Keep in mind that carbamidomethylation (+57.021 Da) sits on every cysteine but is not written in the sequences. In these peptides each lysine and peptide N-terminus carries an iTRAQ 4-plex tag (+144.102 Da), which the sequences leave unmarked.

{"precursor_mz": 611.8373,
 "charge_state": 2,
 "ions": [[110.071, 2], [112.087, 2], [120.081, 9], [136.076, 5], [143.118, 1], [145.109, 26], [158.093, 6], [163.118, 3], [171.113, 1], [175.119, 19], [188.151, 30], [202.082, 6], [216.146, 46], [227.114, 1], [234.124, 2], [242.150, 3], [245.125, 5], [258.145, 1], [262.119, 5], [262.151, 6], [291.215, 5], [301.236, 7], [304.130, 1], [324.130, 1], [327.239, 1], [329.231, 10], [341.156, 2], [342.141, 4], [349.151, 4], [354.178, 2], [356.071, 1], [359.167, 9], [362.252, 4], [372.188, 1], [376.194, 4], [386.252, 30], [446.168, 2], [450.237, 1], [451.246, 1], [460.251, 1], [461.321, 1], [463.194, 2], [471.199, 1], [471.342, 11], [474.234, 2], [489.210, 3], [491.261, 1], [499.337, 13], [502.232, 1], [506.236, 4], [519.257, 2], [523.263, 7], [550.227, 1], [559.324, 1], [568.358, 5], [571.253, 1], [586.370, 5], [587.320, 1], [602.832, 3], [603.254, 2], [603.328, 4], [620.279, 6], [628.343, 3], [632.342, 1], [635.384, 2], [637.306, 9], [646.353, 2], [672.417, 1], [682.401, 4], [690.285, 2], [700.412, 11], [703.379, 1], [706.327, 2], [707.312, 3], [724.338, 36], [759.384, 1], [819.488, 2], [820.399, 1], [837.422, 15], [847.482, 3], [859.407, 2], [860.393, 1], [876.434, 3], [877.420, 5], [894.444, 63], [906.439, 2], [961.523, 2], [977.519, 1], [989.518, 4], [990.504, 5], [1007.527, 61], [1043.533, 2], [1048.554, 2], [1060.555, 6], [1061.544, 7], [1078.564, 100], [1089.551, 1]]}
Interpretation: ALGLSNFNSR, secure
PTMs: only the fixed ones; Theoretical neutral mass: 1221.6588 Da; Share of listed intensity explained: 73%; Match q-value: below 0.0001; From protein: Aldo-keto reductase family 1 member A1 (Akr1a1, Q9JII6); Position in protein: 158-167; Taxon: Mus musculus; Observed mass: 1221.660 Da; Stretches of unproven order: none
Peak labels:
112.087 → imm. R-NH3
120.081 → imm. F
143.118 → internal-LG-CO
145.109 → cleaved tag
158.093 → y(1)-NH3
171.113 → internal-LG
175.119 → y(1)
188.151 → a(1)
202.082 → internal-SN
216.146 → b(1)
234.124 → internal-NF-CO
245.125 → y(2)-NH3
258.145 → internal-GLS
262.119 → internal-NF
262.151 → y(2)
301.236 → a(2)
329.231 → b(2)
349.151 → internal-SNF
359.167 → y(3)-NH3
372.188 → internal-GLSN
376.194 → y(3)
386.252 → b(3)
463.194 → internal-SNFN
471.342 → a(4)
499.337 → b(4)
506.236 → y(4)-NH3
523.263 → y(4)
568.358 → b(5)-H2O
586.370 → b(5)
602.832 → p-H2O^2+
603.328 → p-NH3^2+
620.279 → y(5)-NH3
637.306 → y(5)
672.417 → a(6)
682.401 → b(6)-H2O
700.412 → b(6)
706.327 → y(6)-H2O
707.312 → y(6)-NH3
724.338 → y(6)
819.488 → a(7)
820.399 → y(7)-NH3
837.422 → y(7)
847.482 → b(7)
876.434 → y(8)-H2O
877.420 → y(8)-NH3
894.444 → y(8)
961.523 → b(8)
989.518 → y(9)-H2O
990.504 → y(9)-NH3
1007.527 → y(9)
1048.554 → b(9)

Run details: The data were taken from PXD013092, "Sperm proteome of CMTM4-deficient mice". The specimen is from Mus musculus. Experimental condition: material: sperm; itraq mix: Cmtm4 knockout and wild type. Proteins were proteolysed with trypsin. Measured on Q Exactive.